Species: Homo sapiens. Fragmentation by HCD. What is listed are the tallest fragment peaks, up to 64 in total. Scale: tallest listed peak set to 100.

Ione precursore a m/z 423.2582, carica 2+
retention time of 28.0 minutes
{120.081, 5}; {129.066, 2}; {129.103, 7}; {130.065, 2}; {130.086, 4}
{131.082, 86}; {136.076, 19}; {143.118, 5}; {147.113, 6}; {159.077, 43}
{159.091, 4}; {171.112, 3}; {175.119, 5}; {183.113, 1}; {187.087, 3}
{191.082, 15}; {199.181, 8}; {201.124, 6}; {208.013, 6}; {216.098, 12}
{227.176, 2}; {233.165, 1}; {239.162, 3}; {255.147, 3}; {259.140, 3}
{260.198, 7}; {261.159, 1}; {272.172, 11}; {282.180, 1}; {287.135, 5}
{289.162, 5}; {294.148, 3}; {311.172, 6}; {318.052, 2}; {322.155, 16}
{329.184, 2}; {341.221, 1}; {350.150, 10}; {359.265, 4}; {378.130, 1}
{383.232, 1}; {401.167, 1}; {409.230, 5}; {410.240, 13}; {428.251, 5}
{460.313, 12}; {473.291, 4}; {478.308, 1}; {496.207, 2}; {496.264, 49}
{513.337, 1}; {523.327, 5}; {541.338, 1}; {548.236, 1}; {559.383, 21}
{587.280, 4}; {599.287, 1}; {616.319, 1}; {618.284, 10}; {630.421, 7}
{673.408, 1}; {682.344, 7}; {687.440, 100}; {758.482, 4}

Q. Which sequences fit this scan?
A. SAGAVTVLK [very high]

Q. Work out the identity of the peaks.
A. 687.440 y7, 131.082 a2, 159.077 b2, 559.383 y5, 216.098 b3, 460.313 y4, 630.421 y6, 129.103 y1-H2O, 260.198 y2, 201.124 int(VT), 147.113 y1, 143.118 int(AV-CO), 287.135 b4, 130.086 y1-NH3, 758.482 y8, 359.265 y3, 171.112 int(AV), 259.140 a4, 329.184 int(GAVT), 129.066 int(AG), 183.113 int(VT-H2O)

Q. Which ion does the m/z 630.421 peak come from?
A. The identity of the m/z 630.421 peak is y6: the last 6 residues (AVTVLK), charge 1+.

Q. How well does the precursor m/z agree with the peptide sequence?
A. The mass error is 0.0 ppm, as the calculated m/z is 423.2582.

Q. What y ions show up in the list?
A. y1, y2, y3, y4, y5, y6, y7 and y8.